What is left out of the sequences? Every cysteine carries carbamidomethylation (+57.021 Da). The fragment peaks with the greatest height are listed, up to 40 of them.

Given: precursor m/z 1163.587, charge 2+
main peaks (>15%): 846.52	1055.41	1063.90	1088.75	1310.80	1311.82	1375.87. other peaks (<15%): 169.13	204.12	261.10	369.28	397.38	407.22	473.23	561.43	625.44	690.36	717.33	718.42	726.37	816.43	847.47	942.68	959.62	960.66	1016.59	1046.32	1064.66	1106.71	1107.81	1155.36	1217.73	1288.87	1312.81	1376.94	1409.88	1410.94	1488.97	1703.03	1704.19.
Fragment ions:
261.10	y2+ +NK
561.43	y5+ +NSV
690.36	y6+ +E
846.52	y8+ +GV
959.62	y9+ +L
1106.71	y10+ +F
1310.80	y12+ +FG
1409.88	y13+ +V
1063.90	y19++
397.38	b4+
1016.59	b9+
942.68	y9-NH3+
1088.75	y10-H2O+
369.28	a4+
847.47	y8+ isotope
960.66	y9+ isotope
1311.82	y12+ isotope
1410.94	y13+ isotope
Peptide call: LSPVFEEDVFGFLGVENSVNK
Confidence in the match: 0.99
Other contenders: none
Modifications: none
Formula: C107H160N24O34
Share of listed intensity explained: 44%
Bonds covered: 10 of 20
Observed mass: 2325.159 Da
Order taken from the database: L1-S2, P3-V4, F5-D8, F10-G11, G14-V15, N17-V19, N20-K21

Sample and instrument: The sample derives from Arabidopsis thaliana. Sample details: material: seedlings; time: 10 days old. Digested with trypsin. Which instrument? Orbitrap Fusion. Fragments were measured at unit resolution, so match them within 0.5 m/z.